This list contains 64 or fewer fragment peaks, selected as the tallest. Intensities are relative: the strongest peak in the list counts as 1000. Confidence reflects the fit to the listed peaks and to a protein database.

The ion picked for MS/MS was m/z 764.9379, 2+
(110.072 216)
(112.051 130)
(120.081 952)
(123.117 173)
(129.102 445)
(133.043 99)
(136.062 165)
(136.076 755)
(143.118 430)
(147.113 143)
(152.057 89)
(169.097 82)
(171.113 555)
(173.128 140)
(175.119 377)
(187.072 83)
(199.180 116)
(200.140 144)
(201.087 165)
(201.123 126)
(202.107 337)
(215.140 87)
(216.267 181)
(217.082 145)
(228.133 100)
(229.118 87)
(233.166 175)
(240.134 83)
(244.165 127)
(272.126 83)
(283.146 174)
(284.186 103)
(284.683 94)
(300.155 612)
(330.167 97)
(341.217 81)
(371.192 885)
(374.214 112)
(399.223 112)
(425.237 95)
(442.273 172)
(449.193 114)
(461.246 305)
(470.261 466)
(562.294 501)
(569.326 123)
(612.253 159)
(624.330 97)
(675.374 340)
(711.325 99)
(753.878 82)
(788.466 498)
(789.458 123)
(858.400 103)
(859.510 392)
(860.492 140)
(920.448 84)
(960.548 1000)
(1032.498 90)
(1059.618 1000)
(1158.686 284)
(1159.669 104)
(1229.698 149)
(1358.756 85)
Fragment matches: [(175.119, "y1"), (374.214, "y3"), (461.246, "y4"), (562.294, "y5"), (675.374, "y6"), (788.466, "y7"), (859.510, "y8"), (960.548, "y9"), (1059.618, "y10"), (1158.686, "y11"), (1358.756, "y13"), (171.113, "b2"), (300.155, "b3"), (371.192, "b4"), (470.261, "b5"), (569.326, "b6"), (143.118, "a2"), (173.128, "internal-VT-CO"), (201.087, "internal-EA"), (201.123, "internal-VT"), (215.140, "internal-LT"), (229.118, "internal-VE"), (399.223, "internal-VEAV")]
Call: AVEAVVTALLTSAQR
Chance of being right: 0.99
Monoisotopic mass: 1527.8621 Da | Error: -0.5 ppm | Intensity explained: 55% | Backbone bonds with an ion: 12 of 14 | Protein: Uncharacterized protein (Esi_0173_0067, D7FN35) | Protein positions: 1193-1207

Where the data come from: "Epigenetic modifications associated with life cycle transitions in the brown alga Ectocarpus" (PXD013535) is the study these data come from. The origin of the sample is Ectocarpus siliculosus. The sample: strain: Ec32; material: histones from isolated nuclei; extract: acid-extracted histones, SDS-PAGE gel band, protease digest. The protease used was trypsin. The measurements used Q Exactive HF-X as the mass spectrometer and HCD for fragmentation.